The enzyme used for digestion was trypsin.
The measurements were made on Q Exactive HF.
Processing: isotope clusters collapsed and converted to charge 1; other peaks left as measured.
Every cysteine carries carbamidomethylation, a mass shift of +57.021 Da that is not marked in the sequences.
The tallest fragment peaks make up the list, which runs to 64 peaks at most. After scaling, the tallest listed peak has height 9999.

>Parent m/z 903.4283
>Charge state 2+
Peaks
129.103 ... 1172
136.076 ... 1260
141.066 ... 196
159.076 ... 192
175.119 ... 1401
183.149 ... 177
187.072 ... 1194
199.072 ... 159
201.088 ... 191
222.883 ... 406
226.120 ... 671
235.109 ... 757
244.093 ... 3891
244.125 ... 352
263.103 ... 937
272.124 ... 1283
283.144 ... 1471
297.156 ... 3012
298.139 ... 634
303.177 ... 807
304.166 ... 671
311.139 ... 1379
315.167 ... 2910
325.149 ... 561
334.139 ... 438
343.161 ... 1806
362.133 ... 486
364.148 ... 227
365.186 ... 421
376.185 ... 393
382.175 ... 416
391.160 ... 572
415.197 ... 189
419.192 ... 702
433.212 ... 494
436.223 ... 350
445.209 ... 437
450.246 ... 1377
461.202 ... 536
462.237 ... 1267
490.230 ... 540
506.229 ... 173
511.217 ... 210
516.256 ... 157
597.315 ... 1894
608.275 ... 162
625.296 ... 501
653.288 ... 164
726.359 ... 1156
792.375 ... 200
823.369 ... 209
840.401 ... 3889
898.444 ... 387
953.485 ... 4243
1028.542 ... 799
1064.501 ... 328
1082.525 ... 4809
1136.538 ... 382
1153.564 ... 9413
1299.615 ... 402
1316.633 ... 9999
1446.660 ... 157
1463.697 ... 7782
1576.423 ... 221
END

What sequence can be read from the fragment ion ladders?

A neutral mass of 1804.842 Da follows from the precursor at m/z 903.4283 with charge 2+.

Starting from water plus a proton (19.018), the y series reads from the C-terminus:
y1 175.119: +156.101 = R
y2 303.177: +128.058 = Q
y3 450.246: +147.069 = F
y4 597.315: +147.069 = F
y5 726.359: +129.044 = E
y6 840.401: +114.042 = N
y7 953.485: +113.084 = L/I
y8 1082.525: +129.040 = E
y9 1153.564: +71.039 = A
y10 1316.633: +163.069 = Y
y11 1463.697: +147.064 = F
Spacing between the final y ion and MH+: 342.15 = an open gap

b series, reading in from the N-terminus, initial value a proton (1.007):
b? 187.072: +186.065 = a gap, perhaps W, or A + D, or E + G
b? 244.093: +57.021 = G
b? 343.161: +99.068 = V
b? 490.230: +147.069 = F
b? 653.288: +163.058 = Y

These steps get as far as (186.065 Da)GVFYAELNEFFQR, leaving the gaps open. L = Leu or Ile.

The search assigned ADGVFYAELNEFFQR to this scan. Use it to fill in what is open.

AD accounts for the 186.065 gap (calc. 186.064).
The whole peptide comes to 1804.842 Da, against 1804.842 measured.

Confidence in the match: 0.99
Peak annotations:
- immonium Y, 136.076
- a2, 159.076
- y1, 175.119
- b2, 187.072
- internal AE, 201.088
- internal YA, 235.109
- b3, 244.093
- internal DGV, 272.124
- internal FY-CO, 283.144
- y2, 303.177
- internal GVF, 304.166
- internal FY, 311.139
- a4, 315.167
- b4-H2O, 325.149
- b4, 343.161
- internal YAE, 364.148
- internal FYA, 382.175
- internal NEF, 391.160
- internal DGVF, 419.192
- y3, 450.246
- a5, 462.237
- b5, 490.230
- internal FYAE, 511.217
- y4, 597.315
- a6, 625.296
- b6, 653.288
- y5, 726.359
- y6-NH3, 823.369
- y6, 840.401
- y7, 953.485
- y8, 1082.525
- y9-NH3, 1136.538
- y9, 1153.564
- y10, 1316.633
- y11-NH3, 1446.660
- y11, 1463.697